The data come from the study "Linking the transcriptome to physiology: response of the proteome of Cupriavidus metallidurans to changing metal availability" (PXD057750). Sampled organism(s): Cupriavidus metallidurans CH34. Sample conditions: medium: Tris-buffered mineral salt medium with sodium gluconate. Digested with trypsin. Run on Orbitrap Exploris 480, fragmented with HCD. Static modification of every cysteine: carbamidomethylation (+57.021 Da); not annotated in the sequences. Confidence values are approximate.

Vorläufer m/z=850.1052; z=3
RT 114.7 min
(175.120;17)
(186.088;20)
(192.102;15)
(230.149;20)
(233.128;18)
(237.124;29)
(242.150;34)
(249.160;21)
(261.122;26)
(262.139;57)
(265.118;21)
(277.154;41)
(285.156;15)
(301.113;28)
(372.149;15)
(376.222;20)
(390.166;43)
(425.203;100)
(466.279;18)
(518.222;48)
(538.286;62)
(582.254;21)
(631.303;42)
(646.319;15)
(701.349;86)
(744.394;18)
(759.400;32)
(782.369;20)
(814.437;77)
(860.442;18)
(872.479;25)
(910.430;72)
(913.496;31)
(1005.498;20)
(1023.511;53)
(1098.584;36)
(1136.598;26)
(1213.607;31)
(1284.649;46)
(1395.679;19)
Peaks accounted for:
y2 +DK 262.14
y3 +Y 425.20
y4 +I 538.29
y5 +Y 701.35
y6 +L 814.44
y7 +V 913.50
y9 +GQ 1098.58
y10 +D 1213.61
y11 +A 1284.65
b2 +YT 265.12
b6 782.37
b7 +Q 910.43
b8 +L 1023.51
b9 +L 1136.60
y12-NH3 1395.68
b8-H2O 1005.50
a2 237.12
internal GQ 186.09
internal TK 230.15
internal PY-CO 233.13
internal QL 242.15
internal LY-CO 249.16
internal PY 261.12
internal LY 277.15
internal GQV 285.16
internal DGQ 301.11
internal QADG 372.15
internal VLY 376.22
internal PYE 390.17
internal PYEQ 518.22
internal PYEQL 631.30
internal PYEQLL 744.39
Match: YTKPYEQLLQADGQVLYIYDK
Confidence in the match: very high, 99%
Modified residues: none
Molecular formula: C119H178N26O36
Precursor error: +1.6 ppm
Backbone bonds with an ion: 14 of 20
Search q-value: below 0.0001
Source protein: Outer-membrane lipoprotein carrier protein (lolA, Q1LQK4)
Location: 81-101
Species: Cupriavidus metallidurans
Observed mass: 2547.294 Da